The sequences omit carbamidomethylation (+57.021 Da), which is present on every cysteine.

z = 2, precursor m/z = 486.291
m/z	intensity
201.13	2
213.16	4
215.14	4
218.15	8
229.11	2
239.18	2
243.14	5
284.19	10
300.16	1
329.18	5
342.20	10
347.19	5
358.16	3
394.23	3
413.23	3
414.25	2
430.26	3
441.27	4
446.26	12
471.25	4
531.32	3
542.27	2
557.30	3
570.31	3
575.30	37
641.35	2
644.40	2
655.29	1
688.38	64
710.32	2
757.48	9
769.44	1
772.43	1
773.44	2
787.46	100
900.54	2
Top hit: AIVLEVEAK
Reliability: near certain
Not ruled out: none close
Modified residues: none; Molecular formula: C44H78N10O14; Calculated mass: 970.5699 Da; Observed mass: 970.567 Da; Stretches of unproven order: A8-K9
Labelled peaks: 201.13: y2-NH3, 215.14: int LE-CO, 218.15: y2, 243.14: int LE, 284.19: b3, 300.16: int VEA, 329.18: y3-H2O, 342.20: int VLE, 347.19: y3, 394.23: y7++, 446.26: y4, 557.30: y5-H2O, 575.30: y5, 688.38: y6, 769.44: y7-H2O, 787.46: y7, 900.54: y8

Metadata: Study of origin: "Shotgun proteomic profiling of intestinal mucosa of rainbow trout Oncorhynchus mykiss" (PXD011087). Species sampled: Oncorhynchus mykiss. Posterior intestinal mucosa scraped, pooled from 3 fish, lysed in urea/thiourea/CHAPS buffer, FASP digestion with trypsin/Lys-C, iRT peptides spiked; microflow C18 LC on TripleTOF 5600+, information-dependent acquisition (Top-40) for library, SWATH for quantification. Sample conditions: material: posterior intestinal mucosa; treatment: Yersinia ruckeri biotype 1 (CSF007-82) bath exposure; time: 3 days post exposure; extract: FASP tryptic digest. The protease used was trypsin. Measurements were performed with TripleTOF 5600 as the instrument.